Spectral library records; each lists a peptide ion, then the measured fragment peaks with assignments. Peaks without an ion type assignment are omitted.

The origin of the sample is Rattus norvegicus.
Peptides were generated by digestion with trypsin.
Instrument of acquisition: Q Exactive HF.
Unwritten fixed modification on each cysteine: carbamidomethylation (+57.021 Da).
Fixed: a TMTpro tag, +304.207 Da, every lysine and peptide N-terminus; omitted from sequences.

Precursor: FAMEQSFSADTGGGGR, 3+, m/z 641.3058
• 120.081 — 809 F immonium
• 158.092 — 65 y1-NH3
• 159.076 — 41 internal SA
• 175.119 — 85 y1
• 198.087 — 107 internal QS-H2O
• 207.113 — 146 internal SF-CO
• 216.098 — 36 internal QS
• 217.097 — 46 internal SF-H2O
• 235.108 — 74 internal SF
• 240.098 — 115 internal EQ-H2O
• 258.109 — 43 internal EQ
• 261.090 — 64 internal ME
• 305.214 — 67 cleaved tag
• 329.157 — 36 y4-NH3
• 346.183 — 56 y4
• 386.179 — 45 y5-NH3
• 403.205 — 207 y5
• 424.288 — 60 a1
• 452.283 — 300 b1
• 486.241 — 36 y6-H2O
• 495.325 — 55 a2
• 504.252 — 655 y6
• 523.320 — 955 b2
• 601.269 — 36 y7-H2O
• 619.279 — 414 y7
• 626.366 — 116 a3
• 690.317 — 449 y8
• 755.408 — 110 a4
• 759.338 — 92 y9-H2O
• 777.348 — 999 y9
• 783.403 — 831 b4
• 906.405 — 52 y10-H2O
• 911.461 — 217 b5
• 924.417 — 365 y10
• 970.496 — 34 a6
• 980.483 — 402 b6-H2O
• 993.436 — 75 y11-H2O
• 998.493 — 185 b6
• 1011.449 — 366 y11
• 1121.498 — 37 y12-H2O
• 1122.484 — 41 y12-NH3
• 1139.506 — 46 y12
Confidence: confident, 99%

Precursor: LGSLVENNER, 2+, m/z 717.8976
• 158.092 — 11 y1-NH3
• 175.119 — 97 y1
• 304.161 — 13 y2
• 305.214 — 33 cleaved tag
• 390.303 — 32 a1
• 401.178 — 19 y3-NH3
• 418.205 — 11 y3
• 418.298 — 59 b1
• 475.320 — 14 b2
• 515.221 — 23 y4-NH3
• 532.247 — 86 y4
• 562.352 — 38 b3
• 647.440 — 13 a4
• 657.426 — 12 b4-H2O
• 661.290 — 23 y5
• 675.436 — 79 b4
• 708.892 — 24 p-H2O++
• 709.384 — 17 p-NH3++
• 760.359 — 20 y6
• 774.504 — 67 b5
• 873.442 — 19 y7
• 903.547 — 47 b6
• 960.473 — 29 y8
• 1017.497 — 136 y9
• 1017.586 — 16 b7
• 1434.786 — 999 p
Confidence: confident, 99%

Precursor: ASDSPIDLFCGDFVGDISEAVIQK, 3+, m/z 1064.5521
• 120.081 — 257 F immonium
• 288.120 — 91 internal SEA
• 305.215 — 133 cleaved tag
• 326.171 — 145 internal PID
• 333.086 — 285 internal CGD
• 451.320 — 476 y1
• 480.155 — 288 internal FCGD
• 562.353 — 103 y2-NH3
• 578.310 — 170 b3
• 579.377 — 582 y2
• 665.342 — 581 b4
• 692.463 — 718 y3
• 862.569 — 107 y5
• 875.478 — 265 b6
• 990.506 — 999 b7
• 991.609 — 101 y6
• 1078.641 — 359 y7
• 1103.588 — 676 b8
• 1250.661 — 529 b9
• 1363.776 — 112 y10
Confidence: confident, 99%

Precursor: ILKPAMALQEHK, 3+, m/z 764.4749
• 110.071 — 121 H immonium
• 305.214 — 206 cleaved tag
• 390.304 — 63 a1
• 418.299 — 157 b1
• 451.320 — 360 y1
• 531.383 — 97 b2
• 588.379 — 254 y2
• 699.411 — 42 y3-H2O
• 717.422 — 113 y3
• 828.453 — 47 y4-NH3
• 845.478 — 94 y4
• 935.689 — 48 a3
• 958.564 — 103 y5
• 963.685 — 294 b3
• 1029.608 — 128 y6
• 1131.774 — 99 b5
• 1160.644 — 51 y7
• 1234.821 — 36 a6
• 1262.816 — 172 b6
• 1328.733 — 385 y9
• 1333.853 — 247 b7
• 1418.942 — 34 a8
• 1446.938 — 164 b8
• 1574.995 — 141 b9
• 1704.036 — 171 b10
• 1761.033 — 70 y10
• 1841.096 — 56 b11
• 1874.118 — 94 y11
• 2291.409 — 999 p
Confidence: confident, 99%